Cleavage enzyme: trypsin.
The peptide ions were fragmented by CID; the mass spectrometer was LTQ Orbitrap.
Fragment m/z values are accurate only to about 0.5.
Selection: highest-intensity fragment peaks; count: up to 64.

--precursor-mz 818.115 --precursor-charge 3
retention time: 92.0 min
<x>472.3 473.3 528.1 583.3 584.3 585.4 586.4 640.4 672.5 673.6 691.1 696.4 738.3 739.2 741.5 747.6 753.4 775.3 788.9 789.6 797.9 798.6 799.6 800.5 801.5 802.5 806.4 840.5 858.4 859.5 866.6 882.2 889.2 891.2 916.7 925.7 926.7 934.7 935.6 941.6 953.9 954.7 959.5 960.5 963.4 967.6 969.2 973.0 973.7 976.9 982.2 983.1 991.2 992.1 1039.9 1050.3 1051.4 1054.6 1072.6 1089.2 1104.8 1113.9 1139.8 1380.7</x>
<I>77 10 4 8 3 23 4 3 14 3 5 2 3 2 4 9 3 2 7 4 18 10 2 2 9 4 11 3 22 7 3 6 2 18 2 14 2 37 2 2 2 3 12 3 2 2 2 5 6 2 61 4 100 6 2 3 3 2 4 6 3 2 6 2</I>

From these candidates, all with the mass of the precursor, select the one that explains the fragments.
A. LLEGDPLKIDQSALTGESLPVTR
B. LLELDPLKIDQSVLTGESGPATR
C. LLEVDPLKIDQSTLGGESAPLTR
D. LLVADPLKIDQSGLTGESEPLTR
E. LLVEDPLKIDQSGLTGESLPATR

LLEGDPLKIDQSALTGESLPVTR, candidate A.

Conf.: confident
Fragment assignments:
| m/z | ion |
|---|---|
| 472.3 | y4+ |
| 585.4 | y5+ +L |
| 672.5 | y6+ +S |
| 801.5 | y7+ +E |
| 858.4 | y8+ +G |
| 959.5 | y9+ +T |
| 1072.6 | y10+ +L |
| 1113.9 | y21++ |
| 866.6 | b8+ |
| 1380.7 | b13+ |
| 691.1 | b13++ |
| 747.6 | b14++ +L |
| 797.9 | b15++ +T |
| 891.2 | b17++ +GE |
| 934.7 | b18++ +S |
| 991.2 | b19++ +L |
| 1089.2 | b21++ +PV |
| 1139.8 | b22++ +T |
| 840.5 | y8-H2O+ |
| 925.7 | b18-H2O++ |
| 982.2 | b19-H2O++ |
| 473.3 | y4+ isotope |
| 586.4 | y5+ isotope |
| 673.6 | y6+ isotope |
| 802.5 | y7+ isotope |
| 859.5 | y8+ isotope |
| 960.5 | y9+ isotope |